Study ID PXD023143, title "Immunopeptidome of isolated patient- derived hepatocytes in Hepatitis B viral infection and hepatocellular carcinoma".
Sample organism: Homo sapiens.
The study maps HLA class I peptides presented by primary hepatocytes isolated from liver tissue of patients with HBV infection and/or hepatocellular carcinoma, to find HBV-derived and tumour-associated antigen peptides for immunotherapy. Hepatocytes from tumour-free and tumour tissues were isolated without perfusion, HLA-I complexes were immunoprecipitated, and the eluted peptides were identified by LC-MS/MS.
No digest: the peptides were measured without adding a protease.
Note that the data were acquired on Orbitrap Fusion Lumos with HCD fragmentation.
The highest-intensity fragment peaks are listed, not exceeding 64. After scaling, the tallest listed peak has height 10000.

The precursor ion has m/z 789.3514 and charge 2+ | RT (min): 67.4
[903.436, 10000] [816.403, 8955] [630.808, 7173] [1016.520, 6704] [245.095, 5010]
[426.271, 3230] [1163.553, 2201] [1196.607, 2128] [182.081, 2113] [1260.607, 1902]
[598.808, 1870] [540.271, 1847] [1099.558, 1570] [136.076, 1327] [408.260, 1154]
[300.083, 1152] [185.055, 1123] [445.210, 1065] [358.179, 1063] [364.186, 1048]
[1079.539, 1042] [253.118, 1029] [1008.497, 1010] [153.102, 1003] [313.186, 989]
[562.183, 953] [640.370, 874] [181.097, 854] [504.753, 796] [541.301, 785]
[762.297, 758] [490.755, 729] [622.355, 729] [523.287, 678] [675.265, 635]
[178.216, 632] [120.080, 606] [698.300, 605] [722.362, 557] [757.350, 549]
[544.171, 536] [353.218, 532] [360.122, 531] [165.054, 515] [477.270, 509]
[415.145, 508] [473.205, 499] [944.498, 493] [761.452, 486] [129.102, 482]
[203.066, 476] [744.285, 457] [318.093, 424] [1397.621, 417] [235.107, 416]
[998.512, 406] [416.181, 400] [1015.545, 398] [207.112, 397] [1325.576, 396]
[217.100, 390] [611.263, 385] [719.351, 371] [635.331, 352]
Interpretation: DSDPM[Oxidation]LSPRFYAY
Probability correct: 0.99
Monoisotopic mass: 1576.6868 Da | Precursor mass error: +0.9 ppm | Intensity explained: 75% | Backbone bonds with an ion: 10 of 12 | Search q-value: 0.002 | Protein: Protein FAM13A (FAM13A, O94988) | Location: 611-623 | Species: Homo sapiens | Precursor neutral mass: 1576.688 Da
Ion assignments:
120.080 F immonium
136.076 Y immonium
182.081 y_1
185.055 b_2-H2O
203.066 b_2
217.100 int PM[Oxidation]-CO
235.107 y_2-H2O
245.095 int PM[Oxidation]
253.118 y_2
300.083 b_3-H2O
318.093 b_3
358.179 int PM[Oxidation]L
360.122 int DPM[Oxidation]
415.145 b_4
416.181 y_3
445.210 int PM[Oxidation]LS
473.205 int DPM[Oxidation]L
544.171 b_5-H2O
562.183 b_5
598.808 y_10-CH4SO 2+
611.263 b_6-CH4SO
630.808 y_10 2+
635.331 int PRFYA
675.265 b_6
698.300 b_7-CH4SO
719.351 y_5
744.285 b_7-H2O
757.350 prec-CH4SO 2+
762.297 b_7
816.403 y_6
903.436 y_7
998.512 y_8-H2O
1016.520 y_8
1099.558 y_9-CH4SO
1163.553 y_9
1196.607 y_10-CH4SO
1260.607 y_10
1325.576 b_11